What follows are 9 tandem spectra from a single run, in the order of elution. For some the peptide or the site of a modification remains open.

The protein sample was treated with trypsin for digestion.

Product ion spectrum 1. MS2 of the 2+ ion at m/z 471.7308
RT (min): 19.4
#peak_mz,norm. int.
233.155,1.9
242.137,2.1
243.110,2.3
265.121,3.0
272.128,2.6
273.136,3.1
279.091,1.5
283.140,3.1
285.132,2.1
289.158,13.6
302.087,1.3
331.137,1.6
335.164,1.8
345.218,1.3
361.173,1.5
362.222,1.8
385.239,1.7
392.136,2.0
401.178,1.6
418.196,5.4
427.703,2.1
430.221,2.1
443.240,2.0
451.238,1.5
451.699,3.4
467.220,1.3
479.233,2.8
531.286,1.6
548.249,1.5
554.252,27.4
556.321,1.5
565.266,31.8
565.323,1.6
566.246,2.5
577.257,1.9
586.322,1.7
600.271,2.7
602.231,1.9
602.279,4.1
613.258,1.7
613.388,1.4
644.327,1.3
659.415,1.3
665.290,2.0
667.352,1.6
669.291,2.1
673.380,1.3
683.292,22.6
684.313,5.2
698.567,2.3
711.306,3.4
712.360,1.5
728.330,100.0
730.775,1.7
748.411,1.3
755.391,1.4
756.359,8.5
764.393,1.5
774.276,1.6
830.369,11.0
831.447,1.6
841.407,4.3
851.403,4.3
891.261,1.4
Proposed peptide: TLYFENR 90%
Mods: none
Intensity explained: 50%
Bond coverage: 5 of 6
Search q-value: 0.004
Protein match: Protein mono-ADP-ribosyltransferase PARP10 (PARP10, Q53GL7)
Protein positions: 28-34
Organism: Homo sapiens
Fragment assignments:
728.330	y5
565.266	y4
289.158	y2
418.196	y3
841.407	y6
711.306	y5-17
283.140	y4^2
272.128	y2-17
401.178	y3-17
548.249	y4-17

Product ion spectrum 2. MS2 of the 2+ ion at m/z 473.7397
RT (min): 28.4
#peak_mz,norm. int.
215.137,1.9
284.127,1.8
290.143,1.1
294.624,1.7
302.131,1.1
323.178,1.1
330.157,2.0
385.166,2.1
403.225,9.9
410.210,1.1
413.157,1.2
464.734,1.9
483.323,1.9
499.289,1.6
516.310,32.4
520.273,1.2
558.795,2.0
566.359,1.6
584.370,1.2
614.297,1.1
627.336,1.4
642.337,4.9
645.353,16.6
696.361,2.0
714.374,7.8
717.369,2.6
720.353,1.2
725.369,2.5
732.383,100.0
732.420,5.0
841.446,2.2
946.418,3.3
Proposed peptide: DVSEIIDR 95%
Mods: none
Intensity explained: 80%
Bond coverage: 5 of 7
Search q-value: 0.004
Fragment assignments:
732.383	y6
516.310	y4
645.353	y5
403.225	y3
714.374	y6-18
464.734	prec-18^2
499.289	y4-17
627.336	y5-18
413.157	b4-18
302.131	b3
290.143	y2
323.178	y5^2

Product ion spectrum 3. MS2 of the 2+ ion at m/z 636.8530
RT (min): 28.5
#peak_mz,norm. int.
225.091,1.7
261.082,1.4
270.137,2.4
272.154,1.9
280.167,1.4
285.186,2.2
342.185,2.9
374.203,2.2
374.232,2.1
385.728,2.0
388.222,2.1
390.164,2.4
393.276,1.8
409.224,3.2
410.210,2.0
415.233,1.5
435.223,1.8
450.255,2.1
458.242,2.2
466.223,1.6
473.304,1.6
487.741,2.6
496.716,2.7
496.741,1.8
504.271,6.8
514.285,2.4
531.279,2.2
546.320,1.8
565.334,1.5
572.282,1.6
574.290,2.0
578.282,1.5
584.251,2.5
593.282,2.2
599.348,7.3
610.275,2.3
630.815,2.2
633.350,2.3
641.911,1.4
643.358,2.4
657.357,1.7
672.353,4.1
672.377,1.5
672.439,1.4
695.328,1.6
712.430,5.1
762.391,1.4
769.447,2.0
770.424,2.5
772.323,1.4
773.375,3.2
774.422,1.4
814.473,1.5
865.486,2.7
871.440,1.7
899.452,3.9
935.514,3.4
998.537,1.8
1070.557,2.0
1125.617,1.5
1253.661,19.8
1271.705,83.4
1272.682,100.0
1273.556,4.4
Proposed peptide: HSLAYVVEVAGK 50%; or other 50%
Fragment assignments:
899.452	b8
935.514	y9
409.224	b4
770.424	b7
998.537	b9
572.282	b5

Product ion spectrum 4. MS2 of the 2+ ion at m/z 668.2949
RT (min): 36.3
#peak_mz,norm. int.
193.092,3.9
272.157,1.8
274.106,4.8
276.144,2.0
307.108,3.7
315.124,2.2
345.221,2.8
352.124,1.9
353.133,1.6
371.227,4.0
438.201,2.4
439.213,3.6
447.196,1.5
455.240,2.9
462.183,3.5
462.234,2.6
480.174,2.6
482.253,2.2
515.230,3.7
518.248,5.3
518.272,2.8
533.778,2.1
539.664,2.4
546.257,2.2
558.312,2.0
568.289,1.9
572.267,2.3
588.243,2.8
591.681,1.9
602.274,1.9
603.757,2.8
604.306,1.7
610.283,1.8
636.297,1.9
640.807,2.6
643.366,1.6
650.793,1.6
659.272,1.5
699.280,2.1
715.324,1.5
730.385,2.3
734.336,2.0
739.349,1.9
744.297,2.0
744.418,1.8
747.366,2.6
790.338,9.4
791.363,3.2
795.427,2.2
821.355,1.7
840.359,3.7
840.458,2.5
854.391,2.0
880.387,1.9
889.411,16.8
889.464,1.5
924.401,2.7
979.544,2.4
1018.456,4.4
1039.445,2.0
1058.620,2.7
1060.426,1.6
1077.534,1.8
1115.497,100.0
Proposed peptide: unidentified

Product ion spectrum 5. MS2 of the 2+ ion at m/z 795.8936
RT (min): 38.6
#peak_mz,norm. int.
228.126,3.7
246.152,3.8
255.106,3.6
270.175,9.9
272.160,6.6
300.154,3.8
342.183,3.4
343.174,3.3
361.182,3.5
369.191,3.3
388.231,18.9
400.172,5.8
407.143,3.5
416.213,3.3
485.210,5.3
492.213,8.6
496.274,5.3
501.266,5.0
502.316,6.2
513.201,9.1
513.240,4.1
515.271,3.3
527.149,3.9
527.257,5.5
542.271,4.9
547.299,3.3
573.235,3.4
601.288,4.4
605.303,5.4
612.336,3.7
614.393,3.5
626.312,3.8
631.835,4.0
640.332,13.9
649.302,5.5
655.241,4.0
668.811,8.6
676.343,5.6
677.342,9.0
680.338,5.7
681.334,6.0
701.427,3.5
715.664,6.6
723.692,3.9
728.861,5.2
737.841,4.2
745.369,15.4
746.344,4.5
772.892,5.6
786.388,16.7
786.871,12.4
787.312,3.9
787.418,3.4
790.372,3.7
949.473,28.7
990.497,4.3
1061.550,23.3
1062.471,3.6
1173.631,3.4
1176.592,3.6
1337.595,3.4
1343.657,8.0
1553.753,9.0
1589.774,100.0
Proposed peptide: VGVC[+57.0215]NAC[+57.0215]ESLLVNR 60%; or other 40%
Fragment assignments:
1061.550	y9
388.231	y3
786.871	prec-18^2
746.344	y13^2
601.288	b6
990.497	y8
737.841	y13-17^2
614.393	y5
701.427	y6
Probably co-isolated: VQNGQISSVALMDAR, charge 2, m/z 794.91; its peaks: y3 361.182, b5 527.257, y5 605.303, y6 676.343, y9 949.473, b13 1343.657

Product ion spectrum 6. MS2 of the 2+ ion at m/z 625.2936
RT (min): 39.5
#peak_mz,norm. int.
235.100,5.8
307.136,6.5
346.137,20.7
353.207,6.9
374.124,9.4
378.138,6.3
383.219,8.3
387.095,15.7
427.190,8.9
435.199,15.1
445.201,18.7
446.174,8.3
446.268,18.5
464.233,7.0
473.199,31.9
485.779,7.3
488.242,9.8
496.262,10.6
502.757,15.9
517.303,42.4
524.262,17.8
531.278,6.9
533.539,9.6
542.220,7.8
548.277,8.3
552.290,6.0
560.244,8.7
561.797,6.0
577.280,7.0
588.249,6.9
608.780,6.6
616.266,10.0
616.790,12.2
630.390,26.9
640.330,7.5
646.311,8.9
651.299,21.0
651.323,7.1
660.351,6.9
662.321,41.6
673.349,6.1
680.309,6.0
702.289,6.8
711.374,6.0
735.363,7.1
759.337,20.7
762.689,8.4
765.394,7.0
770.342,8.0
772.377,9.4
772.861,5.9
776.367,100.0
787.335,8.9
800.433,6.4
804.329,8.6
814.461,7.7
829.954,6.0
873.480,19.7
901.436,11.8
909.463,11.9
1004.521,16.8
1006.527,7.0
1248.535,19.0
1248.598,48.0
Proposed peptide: MNMNEIATAVR 65%; or other 35%
Fragment assignments:
517.303	y5
630.390	y6
873.480	y8
446.268	y4
1004.521	y9
502.757	y9^2
616.790	prec-17^2
804.329	b7

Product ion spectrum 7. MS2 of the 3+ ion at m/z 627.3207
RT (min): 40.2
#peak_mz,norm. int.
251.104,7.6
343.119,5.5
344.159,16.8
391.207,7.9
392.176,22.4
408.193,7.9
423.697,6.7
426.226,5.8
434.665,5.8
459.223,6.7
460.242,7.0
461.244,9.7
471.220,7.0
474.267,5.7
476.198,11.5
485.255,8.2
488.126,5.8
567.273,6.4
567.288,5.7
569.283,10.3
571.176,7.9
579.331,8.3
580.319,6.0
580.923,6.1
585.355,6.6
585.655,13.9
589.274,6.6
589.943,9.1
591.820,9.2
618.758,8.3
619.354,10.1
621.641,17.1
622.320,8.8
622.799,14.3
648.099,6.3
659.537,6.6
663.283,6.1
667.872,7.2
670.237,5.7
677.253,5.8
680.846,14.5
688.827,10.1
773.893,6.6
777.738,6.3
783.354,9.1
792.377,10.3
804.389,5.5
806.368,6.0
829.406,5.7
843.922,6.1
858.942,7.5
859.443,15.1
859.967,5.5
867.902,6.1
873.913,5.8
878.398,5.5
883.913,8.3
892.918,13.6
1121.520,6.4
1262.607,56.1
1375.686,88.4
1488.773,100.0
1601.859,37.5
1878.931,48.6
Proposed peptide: YDILLEGRDPEEFKR 85%; or other 15%
Mods: none
Intensity explained: 46%
Bond coverage: 7 of 14
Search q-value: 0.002
Fragment assignments:
1488.773	y12
1375.686	y11
1262.607	y10
1601.859	y13
392.176	b3
621.641	prec-17^3
859.443	y14^2 M+1
622.799	y10-18^2
579.331	y4
251.104	a2
858.942	y14^2
567.288	y9^2

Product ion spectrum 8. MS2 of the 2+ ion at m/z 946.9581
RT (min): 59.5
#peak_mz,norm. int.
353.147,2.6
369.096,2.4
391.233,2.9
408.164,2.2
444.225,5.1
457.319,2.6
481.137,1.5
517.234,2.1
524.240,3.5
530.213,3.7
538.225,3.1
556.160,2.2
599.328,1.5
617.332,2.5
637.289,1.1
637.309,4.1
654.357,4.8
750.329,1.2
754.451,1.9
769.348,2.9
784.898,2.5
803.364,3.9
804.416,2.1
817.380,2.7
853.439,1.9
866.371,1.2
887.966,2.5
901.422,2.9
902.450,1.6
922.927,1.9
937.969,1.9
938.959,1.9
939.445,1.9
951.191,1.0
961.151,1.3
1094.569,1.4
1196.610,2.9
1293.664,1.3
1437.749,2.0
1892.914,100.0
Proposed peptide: no confident match

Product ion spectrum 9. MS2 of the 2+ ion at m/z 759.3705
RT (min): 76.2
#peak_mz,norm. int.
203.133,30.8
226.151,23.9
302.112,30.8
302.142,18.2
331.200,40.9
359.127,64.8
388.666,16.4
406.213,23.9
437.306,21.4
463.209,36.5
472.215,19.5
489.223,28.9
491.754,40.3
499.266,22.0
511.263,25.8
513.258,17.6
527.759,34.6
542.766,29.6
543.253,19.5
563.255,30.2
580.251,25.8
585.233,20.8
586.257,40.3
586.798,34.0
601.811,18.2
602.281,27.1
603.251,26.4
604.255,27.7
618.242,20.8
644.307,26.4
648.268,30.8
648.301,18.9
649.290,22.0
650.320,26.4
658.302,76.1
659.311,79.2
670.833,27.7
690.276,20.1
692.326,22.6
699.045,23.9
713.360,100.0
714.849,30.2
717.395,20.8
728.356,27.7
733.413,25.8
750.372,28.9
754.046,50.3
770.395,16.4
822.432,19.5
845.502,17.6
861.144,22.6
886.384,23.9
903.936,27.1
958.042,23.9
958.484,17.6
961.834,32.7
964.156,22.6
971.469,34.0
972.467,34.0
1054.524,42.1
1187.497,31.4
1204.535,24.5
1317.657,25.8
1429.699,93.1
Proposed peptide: unassigned